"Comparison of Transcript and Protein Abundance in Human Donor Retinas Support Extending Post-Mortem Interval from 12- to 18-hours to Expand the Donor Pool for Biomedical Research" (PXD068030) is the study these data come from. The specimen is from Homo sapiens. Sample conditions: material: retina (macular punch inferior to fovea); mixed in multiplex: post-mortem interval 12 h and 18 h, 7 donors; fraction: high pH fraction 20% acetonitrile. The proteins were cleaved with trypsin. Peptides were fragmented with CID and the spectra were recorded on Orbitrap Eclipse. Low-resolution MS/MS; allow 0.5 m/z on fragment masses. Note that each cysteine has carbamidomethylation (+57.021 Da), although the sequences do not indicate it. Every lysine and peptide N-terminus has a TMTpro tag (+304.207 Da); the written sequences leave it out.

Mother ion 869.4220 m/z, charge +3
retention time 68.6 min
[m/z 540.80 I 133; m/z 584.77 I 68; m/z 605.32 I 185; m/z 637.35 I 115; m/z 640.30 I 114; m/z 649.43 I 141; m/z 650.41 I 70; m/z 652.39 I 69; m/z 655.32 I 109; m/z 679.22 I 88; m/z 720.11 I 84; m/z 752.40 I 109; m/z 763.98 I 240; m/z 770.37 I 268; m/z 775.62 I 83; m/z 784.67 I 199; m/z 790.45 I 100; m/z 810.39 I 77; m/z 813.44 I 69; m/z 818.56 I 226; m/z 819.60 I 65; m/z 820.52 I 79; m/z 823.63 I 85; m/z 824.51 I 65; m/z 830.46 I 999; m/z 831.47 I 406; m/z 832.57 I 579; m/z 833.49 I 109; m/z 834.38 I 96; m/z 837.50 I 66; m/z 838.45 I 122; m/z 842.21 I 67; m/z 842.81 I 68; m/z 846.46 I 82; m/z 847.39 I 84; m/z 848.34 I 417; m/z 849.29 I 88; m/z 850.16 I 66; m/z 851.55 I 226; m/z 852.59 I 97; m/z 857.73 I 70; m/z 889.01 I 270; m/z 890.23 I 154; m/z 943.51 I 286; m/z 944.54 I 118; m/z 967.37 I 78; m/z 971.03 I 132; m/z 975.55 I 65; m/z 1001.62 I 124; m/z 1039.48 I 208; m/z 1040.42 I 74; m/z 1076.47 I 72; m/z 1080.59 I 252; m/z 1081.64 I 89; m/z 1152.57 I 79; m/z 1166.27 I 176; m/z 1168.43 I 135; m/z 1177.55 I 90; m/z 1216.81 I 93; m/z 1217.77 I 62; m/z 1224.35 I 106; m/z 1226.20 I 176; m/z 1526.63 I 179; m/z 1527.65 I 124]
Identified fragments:
ion	m/z
y7	830.46
y8	943.51
y9	1080.59
y9++	540.80
y12++	720.11
y13++	784.67
y14++	842.21
b4	752.40
b7	1039.48
b8	1168.43
b8++	584.77
b11	1526.63
b11++	763.98
b12++	832.57
b13++	889.01
b18++	1166.27
b19++	1216.81
y7-NH3	813.44
y5 or b3	605.32
y17++ or b15++	1001.62
y7 13C	831.47
y8 13C	944.54
b7 13C	1040.42
y9 13C	1081.64
b11 13C	1527.65
Match: NADFDGDEMNLHLPQSLETR, 0.99
Mods: only the fixed ones; Monoisotopic mass: 2605.2403 Da; Precursor error: +1.5 ppm; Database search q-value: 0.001; Source protein: DNA-directed RNA polymerase II subunit RPB1 (POLR2A, P24928); Measured neutral mass: 2605.244 Da; Cleavage: one end was not made by the enzyme; Order taken from the database: N1-F4, D5-G6, M9-L11, P14-E18